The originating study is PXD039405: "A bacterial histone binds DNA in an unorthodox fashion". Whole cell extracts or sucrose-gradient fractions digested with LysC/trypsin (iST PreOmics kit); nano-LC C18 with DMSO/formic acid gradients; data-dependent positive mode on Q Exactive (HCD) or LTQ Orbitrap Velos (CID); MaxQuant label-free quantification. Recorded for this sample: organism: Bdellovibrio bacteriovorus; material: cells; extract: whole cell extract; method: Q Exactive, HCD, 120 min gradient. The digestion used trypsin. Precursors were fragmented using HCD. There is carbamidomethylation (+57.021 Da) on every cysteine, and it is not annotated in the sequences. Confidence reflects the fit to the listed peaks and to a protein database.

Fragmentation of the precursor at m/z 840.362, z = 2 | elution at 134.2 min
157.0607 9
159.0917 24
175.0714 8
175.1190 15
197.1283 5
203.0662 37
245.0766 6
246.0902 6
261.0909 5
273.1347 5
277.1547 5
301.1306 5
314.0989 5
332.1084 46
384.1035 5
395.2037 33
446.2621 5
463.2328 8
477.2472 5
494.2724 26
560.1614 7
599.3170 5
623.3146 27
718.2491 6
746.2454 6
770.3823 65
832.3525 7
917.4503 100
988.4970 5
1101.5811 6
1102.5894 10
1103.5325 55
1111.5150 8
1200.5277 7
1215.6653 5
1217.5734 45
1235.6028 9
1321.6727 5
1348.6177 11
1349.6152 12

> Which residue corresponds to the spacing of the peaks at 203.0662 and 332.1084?
A residue mass of 129.0426, that of glutamate (E), matches the observed gap of 129.0422.

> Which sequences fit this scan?
SDEMNWFFEVGYR 0.99

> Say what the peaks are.
159.0917 immonium W | 175.0714 a2 | 175.1190 y1 | 203.0662 b2 | 245.0766 DE internal | 246.0902 MN internal | 261.0909 EM internal | 273.1347 NW-CO internal | 301.1306 NW internal | 314.0989 b3-H2O | 332.1084 b3 | 395.2037 y3 | 477.2472 y4-NH3 | 494.2724 y4 | 560.1614 b5-NH3 | 623.3146 y5 | 746.2454 b6-NH3 | 770.3823 y6 | 917.4503 y7 | 1103.5325 y8 | 1217.5734 y9 | 1348.6177 y10 | 1349.6152 y10 13C

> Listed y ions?
y1, y3, y4, y5, y6, y7, y8, y9 and y10.

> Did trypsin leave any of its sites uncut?
No.

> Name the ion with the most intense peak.
The m/z 917.4503 peak is y7, meaning the last 7 residues (FFEVGYR), charge 1+.

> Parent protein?
DUF481 domain-containing protein (B9G79_17480, A0A1Z3NCQ4, Bdellovibrio bacteriovorus), residues 126 to 138.